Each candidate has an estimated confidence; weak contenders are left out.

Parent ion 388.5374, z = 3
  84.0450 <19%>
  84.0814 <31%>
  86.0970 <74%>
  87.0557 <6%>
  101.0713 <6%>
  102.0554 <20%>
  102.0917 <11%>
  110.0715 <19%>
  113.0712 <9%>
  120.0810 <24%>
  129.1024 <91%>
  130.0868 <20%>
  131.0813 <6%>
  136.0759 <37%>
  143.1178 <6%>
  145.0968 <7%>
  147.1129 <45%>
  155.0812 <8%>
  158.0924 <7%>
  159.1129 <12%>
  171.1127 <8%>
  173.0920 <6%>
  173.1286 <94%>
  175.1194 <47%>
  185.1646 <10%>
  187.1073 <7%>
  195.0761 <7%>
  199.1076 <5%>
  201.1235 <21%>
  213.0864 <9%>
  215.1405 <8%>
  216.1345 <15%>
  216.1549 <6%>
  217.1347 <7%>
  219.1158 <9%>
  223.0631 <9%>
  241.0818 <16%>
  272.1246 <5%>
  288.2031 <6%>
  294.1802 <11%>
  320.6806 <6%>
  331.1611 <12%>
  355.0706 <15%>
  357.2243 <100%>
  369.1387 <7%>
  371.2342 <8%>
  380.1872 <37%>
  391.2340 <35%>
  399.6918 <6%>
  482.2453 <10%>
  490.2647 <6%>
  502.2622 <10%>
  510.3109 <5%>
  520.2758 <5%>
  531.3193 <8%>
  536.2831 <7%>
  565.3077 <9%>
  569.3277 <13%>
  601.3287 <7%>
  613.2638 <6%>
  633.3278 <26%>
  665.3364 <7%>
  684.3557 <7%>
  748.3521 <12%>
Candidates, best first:
#1 SLSKDPEM[Oxidation]LK, 99%
Calculated mass: 1162.5904 Da; Error: -0.0 ppm; Cleavages seen: 4 of 9; From protein: NAD(P)-binding domain-containing protein (Esi_0120_0054, D7FIH3); Organism: Ectocarpus siliculosus
Fragment annotation: imm E-H2O (84.0450), imm K-NH3 (84.0814), imm L/I (86.0970), imm E (102.0554), y1-H2O (129.1024), y1-NH3 (130.0868), y1 (147.1129), a2 (173.1286), b2 (201.1235), internal SKD (331.1611), y8 2+ (482.2453), y5-CH4SO (569.3277), y5 (633.3278), y6-CH4SO (684.3557), y6 (748.3521)

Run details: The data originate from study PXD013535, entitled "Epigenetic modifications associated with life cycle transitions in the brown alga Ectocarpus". The sample comes from Ectocarpus siliculosus. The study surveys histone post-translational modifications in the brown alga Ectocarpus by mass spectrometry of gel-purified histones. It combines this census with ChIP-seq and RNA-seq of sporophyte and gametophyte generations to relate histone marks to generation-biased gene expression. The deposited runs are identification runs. Recorded for this sample: strain: Ec32; material: histones from isolated nuclei; extract: acid-extracted histones, SDS-PAGE gel band, protease digest. The proteins had been digested by trypsin. How were the spectra acquired? On Q Exactive HF-X, using HCD.